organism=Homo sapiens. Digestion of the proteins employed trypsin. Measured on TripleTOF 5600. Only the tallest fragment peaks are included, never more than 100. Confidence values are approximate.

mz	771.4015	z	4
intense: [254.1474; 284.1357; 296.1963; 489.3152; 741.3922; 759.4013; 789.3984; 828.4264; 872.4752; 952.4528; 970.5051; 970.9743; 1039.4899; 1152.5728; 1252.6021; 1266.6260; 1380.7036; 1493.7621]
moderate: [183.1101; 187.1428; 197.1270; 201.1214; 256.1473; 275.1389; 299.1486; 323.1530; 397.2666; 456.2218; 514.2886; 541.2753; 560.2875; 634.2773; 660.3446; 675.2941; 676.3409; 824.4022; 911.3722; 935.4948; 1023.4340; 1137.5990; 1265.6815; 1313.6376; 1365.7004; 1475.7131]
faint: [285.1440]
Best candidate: VTASGFPVILSAPWYLDLISYGQDWRK (very likely)
Modifications: none
Formula: C147H216N34O39
Error: -6.3 ppm
Explained intensity: 51%
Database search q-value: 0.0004
From protein: Beta-hexosaminidase subunit beta (HEXB, P07686)
Protein positions: 436-462
Residues whose order the peaks leave open: V1-T2, A3-P7, L10-A12, P13-Y15, G22-K27
Ions assigned: b2-H2O = 183.11; int. PV = 197.13; b2 = 201.12; b3-H2O = 254.15; int. PW = 284.14; int. PWYL = 560.29; b7 = 660.34; b8-H2O = 741.39; b8 = 759.40; y6 = 789.40; b9 = 872.48; y7 = 952.45; y15++ = 970.51; y8 = 1039.49; y9 = 1152.57; y10 = 1265.68; y11 = 1380.70; y12 = 1493.76